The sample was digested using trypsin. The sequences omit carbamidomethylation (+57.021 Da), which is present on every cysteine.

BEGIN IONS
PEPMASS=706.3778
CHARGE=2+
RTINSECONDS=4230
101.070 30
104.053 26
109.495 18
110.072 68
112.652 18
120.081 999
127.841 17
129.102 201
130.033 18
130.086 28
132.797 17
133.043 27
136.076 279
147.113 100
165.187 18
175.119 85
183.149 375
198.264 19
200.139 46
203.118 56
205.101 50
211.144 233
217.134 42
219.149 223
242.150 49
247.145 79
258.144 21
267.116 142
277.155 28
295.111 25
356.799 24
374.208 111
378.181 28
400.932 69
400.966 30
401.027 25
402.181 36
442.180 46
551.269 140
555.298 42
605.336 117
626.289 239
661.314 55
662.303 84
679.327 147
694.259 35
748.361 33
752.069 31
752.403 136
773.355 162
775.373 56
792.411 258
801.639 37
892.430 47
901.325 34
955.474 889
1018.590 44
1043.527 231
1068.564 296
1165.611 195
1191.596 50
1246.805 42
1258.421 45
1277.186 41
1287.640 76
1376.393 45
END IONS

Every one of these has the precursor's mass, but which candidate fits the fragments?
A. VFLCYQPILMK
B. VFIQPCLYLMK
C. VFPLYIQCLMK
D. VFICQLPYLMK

Answer: C
The b and y ions that match come to 3 for A, 3 for B, 8 for C and 3 for D.

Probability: 99%
Peaks accounted for:
- 147.11: y1
- 551.27: y4
- 679.33: y5
- 792.41: y6
- 955.47: y7
- 1068.56: y8
- 1165.61: y9
- 247.15: b2
- 129.10: y1-H2O
- 130.09: y1-NH3
- 374.21: y3-NH3
- 662.30: y5-NH3
- 219.15: a2
- 183.15: internal-PL-CO
- 211.14: internal-PL
- 242.15: internal-IQ
- 277.16: internal-LY
- 402.18: internal-IQC
- 101.07: imm Q
- 104.05: imm M
- 120.08: imm F
- 133.04: imm C(cam)
- 136.08: imm Y
Probable co-eluting peptide: M[+15.9949]FFGTDDPFSGFFTSGGKR, charge 3, m/z 706.32; its peaks: y1 175.12, b2 295.11, b3 442.18, y6 605.34, y7 752.40, y10 1043.53, y12 1287.64